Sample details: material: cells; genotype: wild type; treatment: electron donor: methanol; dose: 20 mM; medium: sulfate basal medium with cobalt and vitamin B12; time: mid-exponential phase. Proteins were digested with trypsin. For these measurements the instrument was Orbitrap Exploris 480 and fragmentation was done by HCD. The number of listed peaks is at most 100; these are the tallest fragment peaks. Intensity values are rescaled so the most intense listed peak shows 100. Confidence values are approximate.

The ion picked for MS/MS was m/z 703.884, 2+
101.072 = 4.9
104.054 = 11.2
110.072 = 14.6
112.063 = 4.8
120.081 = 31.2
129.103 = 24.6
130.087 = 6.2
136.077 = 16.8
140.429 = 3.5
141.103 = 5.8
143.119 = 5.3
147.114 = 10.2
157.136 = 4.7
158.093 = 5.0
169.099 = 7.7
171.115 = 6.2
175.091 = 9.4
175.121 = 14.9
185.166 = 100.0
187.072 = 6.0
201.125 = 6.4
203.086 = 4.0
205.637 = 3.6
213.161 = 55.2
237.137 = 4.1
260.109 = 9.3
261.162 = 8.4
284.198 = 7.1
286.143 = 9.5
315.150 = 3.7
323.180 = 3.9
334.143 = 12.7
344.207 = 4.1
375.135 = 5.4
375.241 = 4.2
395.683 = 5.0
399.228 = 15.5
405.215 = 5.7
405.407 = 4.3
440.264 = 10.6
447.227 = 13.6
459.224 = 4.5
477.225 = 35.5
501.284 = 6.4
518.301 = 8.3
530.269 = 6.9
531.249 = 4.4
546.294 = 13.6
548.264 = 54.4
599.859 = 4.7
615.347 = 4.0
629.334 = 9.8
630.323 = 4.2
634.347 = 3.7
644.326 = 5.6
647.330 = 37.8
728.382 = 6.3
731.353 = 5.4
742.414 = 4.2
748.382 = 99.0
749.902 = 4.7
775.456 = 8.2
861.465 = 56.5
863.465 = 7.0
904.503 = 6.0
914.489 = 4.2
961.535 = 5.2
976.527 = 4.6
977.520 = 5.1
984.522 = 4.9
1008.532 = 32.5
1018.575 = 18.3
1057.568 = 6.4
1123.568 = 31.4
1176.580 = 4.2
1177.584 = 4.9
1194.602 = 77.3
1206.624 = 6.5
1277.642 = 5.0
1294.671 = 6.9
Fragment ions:
* 175.121 = y1+ +R
* 477.225 = y4+ +GMN
* 548.264 = y5+ +A
* 647.330 = y6+ +V
* 748.382 = y7+ +T
* 861.465 = y8+ +L
* 1008.532 = y9+ +F
* 1123.568 = y10+ +D
* 1194.602 = y11+ +A
* 213.161 = b2+ +LV
* 284.198 = b3+ +A
* 399.228 = b4+ +D
* 546.294 = b5+ +F
* 158.093 = y1-NH3+
* 731.353 = y7-NH3+
* 1176.580 = y11-H2O+
* 1177.584 = y11-NH3+
* 742.414 = b7-H2O+
* 185.166 = a2+
* 518.301 = a5+
* 143.119 = internal-VA-CO
* 171.115 = internal-VA
* 187.072 = internal-AD
* 201.125 = internal-TV
* 260.109 = internal-AGM
* 261.162 = internal-FL
* 286.143 = internal-VAD
* 334.143 = internal-ADF
* 447.227 = internal-ADFL
* 104.054 = immonium M
* 120.081 = immonium F
Rank 1: LVADFLTVAGMNR
Confidence: 99%
Modified residues: none; Share of listed intensity explained: 71%; Cleavages seen: 9 of 12; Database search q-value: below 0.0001; Precursor neutral mass: 1405.753 Da